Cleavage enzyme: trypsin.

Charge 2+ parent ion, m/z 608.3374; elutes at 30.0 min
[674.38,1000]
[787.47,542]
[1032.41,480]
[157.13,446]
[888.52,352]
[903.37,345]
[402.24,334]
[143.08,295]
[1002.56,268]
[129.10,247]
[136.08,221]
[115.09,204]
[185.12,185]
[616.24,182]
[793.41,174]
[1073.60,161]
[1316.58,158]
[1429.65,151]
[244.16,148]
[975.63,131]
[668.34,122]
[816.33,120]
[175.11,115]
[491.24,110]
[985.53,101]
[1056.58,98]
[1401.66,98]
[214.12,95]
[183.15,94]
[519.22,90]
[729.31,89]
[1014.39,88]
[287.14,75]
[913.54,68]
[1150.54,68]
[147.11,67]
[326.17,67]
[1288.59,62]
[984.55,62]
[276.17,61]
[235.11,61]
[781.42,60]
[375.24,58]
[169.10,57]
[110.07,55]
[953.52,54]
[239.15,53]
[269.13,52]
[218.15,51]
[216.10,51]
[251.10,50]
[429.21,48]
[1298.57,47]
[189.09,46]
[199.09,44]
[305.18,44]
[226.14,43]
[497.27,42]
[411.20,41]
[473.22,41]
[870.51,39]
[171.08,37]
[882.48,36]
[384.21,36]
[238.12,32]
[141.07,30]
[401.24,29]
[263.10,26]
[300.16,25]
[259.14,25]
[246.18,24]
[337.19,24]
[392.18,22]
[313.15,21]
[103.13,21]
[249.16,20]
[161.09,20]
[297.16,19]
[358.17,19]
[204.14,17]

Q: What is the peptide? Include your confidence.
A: AAANTLGELVTR
Assignment confidence: 99%

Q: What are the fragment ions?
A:
m/z 674.38: y6
m/z 787.47: y7
m/z 888.52: y8
m/z 143.08: b2
m/z 1002.56: y9
m/z 115.09: a2
m/z 1073.60: y10
m/z 985.53: y9-NH3
m/z 1056.58: y10-NH3
m/z 214.12: b3
m/z 984.55: y9-H2O
m/z 276.17: y2
m/z 375.24: y3
m/z 429.21: b5
m/z 411.20: b5-H2O
m/z 870.51: y8-H2O
m/z 259.14: y2-NH3
m/z 358.17: int(AANT)